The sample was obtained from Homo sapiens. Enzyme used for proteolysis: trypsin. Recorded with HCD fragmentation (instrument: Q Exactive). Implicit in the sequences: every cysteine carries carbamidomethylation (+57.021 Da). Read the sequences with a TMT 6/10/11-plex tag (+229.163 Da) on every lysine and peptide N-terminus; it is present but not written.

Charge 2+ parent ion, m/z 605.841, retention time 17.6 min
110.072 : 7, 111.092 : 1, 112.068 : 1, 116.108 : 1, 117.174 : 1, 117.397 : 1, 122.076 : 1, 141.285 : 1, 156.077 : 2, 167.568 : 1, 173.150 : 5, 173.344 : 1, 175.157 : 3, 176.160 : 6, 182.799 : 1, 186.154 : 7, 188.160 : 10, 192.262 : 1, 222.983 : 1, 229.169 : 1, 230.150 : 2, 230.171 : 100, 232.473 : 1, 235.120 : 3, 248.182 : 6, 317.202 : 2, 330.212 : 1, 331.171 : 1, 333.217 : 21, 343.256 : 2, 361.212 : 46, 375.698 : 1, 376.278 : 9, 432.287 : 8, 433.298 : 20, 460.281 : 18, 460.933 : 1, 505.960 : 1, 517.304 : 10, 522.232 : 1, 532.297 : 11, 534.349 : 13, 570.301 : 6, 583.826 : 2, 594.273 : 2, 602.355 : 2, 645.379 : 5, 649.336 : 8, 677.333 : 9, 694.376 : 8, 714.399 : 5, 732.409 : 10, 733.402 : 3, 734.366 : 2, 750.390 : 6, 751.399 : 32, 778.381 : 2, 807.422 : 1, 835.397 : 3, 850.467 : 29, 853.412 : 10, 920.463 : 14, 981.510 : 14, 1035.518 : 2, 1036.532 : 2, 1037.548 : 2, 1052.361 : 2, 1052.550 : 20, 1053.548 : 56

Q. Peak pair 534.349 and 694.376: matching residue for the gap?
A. The spacing of 160.027 matches cysteine (C) with carbamidomethylation, whose residue mass is 160.031.

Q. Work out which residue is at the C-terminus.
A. K, that is, lysine.

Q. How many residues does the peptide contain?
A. The peptide has 7 residues.

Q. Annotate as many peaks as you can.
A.
mz,ion
376.278,y(1) +K
433.298,y(2) +G
534.349,y(3) +T
694.376,y(4) +C
751.399,y(5) +G
850.467,y(6) +V
361.212,b(1) +M
460.281,b(2) +V
517.304,b(3) +G
677.333,b(4) +C
778.381,b(5) +T
835.397,b(6) +G
734.366,y(5)-17
333.217,a(1)
432.287,a(2)
649.336,a(4)
750.390,a(5)
230.171,cleaved tag

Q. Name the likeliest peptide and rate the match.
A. MVGCTGK
Conf.: very high, 99%

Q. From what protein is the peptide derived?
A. Protein-L-isoaspartate(D-aspartate) O-methyltransferase (PCMT1, P22061), residues 99 to 105.

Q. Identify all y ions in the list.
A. y1, y2, y3, y4, y5 and y6.

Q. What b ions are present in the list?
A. b1, b2, b3, b4, b5 and b6.